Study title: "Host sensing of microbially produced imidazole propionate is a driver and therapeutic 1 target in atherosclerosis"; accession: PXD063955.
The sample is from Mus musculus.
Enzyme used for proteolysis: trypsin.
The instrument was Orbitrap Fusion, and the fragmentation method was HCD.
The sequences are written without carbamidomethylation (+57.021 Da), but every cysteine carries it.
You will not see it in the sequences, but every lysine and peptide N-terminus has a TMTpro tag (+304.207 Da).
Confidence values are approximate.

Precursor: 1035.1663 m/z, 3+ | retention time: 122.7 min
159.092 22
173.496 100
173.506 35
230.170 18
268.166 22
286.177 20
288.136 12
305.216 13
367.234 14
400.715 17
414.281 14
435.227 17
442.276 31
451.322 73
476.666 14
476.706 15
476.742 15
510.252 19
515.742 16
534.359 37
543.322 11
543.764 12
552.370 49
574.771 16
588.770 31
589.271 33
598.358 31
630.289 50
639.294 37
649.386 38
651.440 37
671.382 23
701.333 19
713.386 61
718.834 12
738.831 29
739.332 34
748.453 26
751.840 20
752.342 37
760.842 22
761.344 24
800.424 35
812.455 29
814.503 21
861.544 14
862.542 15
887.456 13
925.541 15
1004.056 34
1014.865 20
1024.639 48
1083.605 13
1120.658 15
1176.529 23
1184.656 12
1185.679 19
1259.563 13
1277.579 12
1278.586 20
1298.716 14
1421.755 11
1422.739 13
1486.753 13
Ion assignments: 451.322 is y1 +K; 598.358 is y2 +M(+15.99); 713.386 is y3 +D; 812.455 is y4 +V; 925.541 is y5 +L; 1083.605 is y7 +GT; 1184.656 is y8 +T; 442.276 is b1 +H; 543.322 is b2 +T; 671.382 is b3 +Q; 800.424 is b4 +E; 400.715 is b4 2+; 887.456 is b5 +S; 1176.529 is b7 +CE; 588.770 is b7 2+; 1277.579 is b8 +T; 639.294 is b8 2+; 760.842 is b10 2+ +WG; 534.359 is y2-CH4SO; 649.386 is y3-CH4SO; 748.453 is y4-CH4SO; 861.544 is y5-CH4SO; 1120.658 is y8-CH4SO; 435.227 is b5-H2O 2+; 1259.563 is b8-H2O; 630.289 is b8-H2O 2+; 751.840 is b10-H2O 2+; 414.281 is a1; 288.136 is TW internal; 159.092 is immonium W; 305.216 is tag ion; 589.271 is b7 2+ isotope; 752.342 is b10-H2O 2+ isotope; 761.344 is b10 2+ isotope; 862.542 is y5-CH4SO isotope
Best candidate: HTQESCETWGVNGETGTLVDM(+15.99)K [almost certain, 99%]
Modified residues: oxidation on M21; Molecular formula: C118[13C]14H209N31[15N]4O46S2; Theoretical neutral mass: 3102.4883 Da; Error: -3.6 ppm; Share of listed intensity explained: 56%; Cleavages seen: 15 of 21; From protein: T-complex protein 1 subunit gamma (Cct3, P80318); Taxon: Mus musculus; Stretches of unproven order: C6-E7, W9-G10, V11-E14, G16-T17